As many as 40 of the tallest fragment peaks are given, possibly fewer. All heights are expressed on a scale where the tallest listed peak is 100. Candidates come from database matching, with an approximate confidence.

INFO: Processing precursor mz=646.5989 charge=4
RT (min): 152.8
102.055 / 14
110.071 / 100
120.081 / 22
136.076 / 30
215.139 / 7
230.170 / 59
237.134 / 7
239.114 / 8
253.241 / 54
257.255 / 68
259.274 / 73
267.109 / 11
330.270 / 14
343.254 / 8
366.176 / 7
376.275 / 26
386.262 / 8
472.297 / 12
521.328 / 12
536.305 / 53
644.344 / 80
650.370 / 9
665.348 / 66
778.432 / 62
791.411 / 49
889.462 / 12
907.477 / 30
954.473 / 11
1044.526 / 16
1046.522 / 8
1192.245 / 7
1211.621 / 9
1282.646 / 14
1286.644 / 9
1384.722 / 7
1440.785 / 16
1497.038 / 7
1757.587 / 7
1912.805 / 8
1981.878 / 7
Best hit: [TMT6plex]-IEGDFYK[TMT6plex]EVHELEC[Carbamidomethyl]K[TMT6plex] (99%)
PTMs: a TMT 6/10/11-plex tag on the N-terminus, a TMT 6/10/11-plex tag on K7, carbamidomethylation on C14 and a TMT 6/10/11-plex tag on K15 | Theoretical neutral mass: 2582.3659 Da | Mass error: +0.2 ppm | Explained intensity: 70% | Bonds covered: 12 of 14 | Precursor neutral mass: 2582.366 Da
Fragment assignments:
376.275 → y_1+ +K[TMT6plex]
536.305 → y_2+ +C[Carbamidomethyl]
665.348 → y_3+ +E
778.432 → y_4+ +L
907.477 → y_5+ +E
1044.526 → y_6+ +H
343.254 → b_1+ +[TMT6plex]-I
472.297 → b_2+ +E
644.344 → b_4+ +GD
791.411 → b_5+ +F
954.473 → b_6+ +Y
1440.785 → b_8+ +K[TMT6plex]E
889.462 → y_5-H2O+
237.134 → internal VH
239.114 → internal HE-CO
267.109 → internal HE
366.176 → internal EVH
521.328 → internal YK[TMT6plex]
650.370 → internal YK[TMT6plex]E
102.055 → immonium E
110.071 → immonium H
120.081 → immonium F
136.076 → immonium Y
230.170 → tag ion

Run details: Source species: Mytilus galloprovincialis. Conditions of this sample: run type: fraction series; material: gills; mixed conditions: control, solvent control (acetone) and TDCPP 10 µg/L at 7 and 28 days; extract: high pH reversed-phase peptide fraction; fraction: fraction 4. Digestion enzyme: trypsin. The measurements were made on LTQ Orbitrap Elite.